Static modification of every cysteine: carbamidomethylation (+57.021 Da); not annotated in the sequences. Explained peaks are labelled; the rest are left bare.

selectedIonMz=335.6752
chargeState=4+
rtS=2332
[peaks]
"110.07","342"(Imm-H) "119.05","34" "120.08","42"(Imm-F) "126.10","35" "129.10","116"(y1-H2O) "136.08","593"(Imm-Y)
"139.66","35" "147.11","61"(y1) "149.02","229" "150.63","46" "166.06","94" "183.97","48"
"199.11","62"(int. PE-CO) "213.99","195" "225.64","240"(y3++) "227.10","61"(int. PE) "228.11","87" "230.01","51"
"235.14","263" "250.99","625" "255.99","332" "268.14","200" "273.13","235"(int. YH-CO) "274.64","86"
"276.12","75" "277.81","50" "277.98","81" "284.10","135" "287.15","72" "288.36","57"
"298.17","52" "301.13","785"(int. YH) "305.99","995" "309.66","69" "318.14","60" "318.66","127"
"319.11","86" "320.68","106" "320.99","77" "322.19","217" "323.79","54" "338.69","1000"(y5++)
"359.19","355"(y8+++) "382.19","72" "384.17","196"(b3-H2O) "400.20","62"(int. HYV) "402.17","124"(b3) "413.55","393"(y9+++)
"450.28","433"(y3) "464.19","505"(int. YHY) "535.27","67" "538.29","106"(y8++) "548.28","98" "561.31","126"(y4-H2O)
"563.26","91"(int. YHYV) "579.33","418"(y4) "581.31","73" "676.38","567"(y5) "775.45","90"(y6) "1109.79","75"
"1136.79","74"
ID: TYHYVPEFRK
Confidence: 0.99
Modified residues: none
Elemental formula: C64H90N16O16
Calculated monoisotopic mass: 1338.6721 Da
Mass error: -0.3 ppm
Source protein: Protein YIPF1 (YIPF1, Q9Y548)
Organism: Homo sapiens
Measured neutral mass: 1338.672 Da
Residues whose order the peaks leave open: F8-R9

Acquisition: The sample was prepared from Homo sapiens. Digestion: trypsin. How were the ions fragmented? By HCD.